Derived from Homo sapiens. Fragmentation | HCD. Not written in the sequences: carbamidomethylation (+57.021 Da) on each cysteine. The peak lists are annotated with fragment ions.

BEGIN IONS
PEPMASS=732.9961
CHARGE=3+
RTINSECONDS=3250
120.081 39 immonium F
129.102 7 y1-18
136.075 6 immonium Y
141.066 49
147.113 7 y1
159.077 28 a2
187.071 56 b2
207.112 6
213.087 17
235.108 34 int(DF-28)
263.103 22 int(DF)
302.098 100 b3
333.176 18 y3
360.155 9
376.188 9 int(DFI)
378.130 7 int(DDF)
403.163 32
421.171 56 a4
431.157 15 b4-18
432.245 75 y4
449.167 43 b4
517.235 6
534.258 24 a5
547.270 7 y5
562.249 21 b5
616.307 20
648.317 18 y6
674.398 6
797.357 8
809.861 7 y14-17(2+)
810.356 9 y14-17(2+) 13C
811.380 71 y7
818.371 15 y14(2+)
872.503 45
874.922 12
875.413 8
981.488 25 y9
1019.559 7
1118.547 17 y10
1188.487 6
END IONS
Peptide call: ADDFIQEMEHGIYTDVGEK (confidence 99%)
Modifications: none | Precursor mass error: -0.7 ppm | Matched intensity: 76% | Bond coverage: 12 of 18 | Source protein: Antigen peptide transporter 2 (TAP2, Q03519) | Location: 585-603 | Organism: Homo sapiens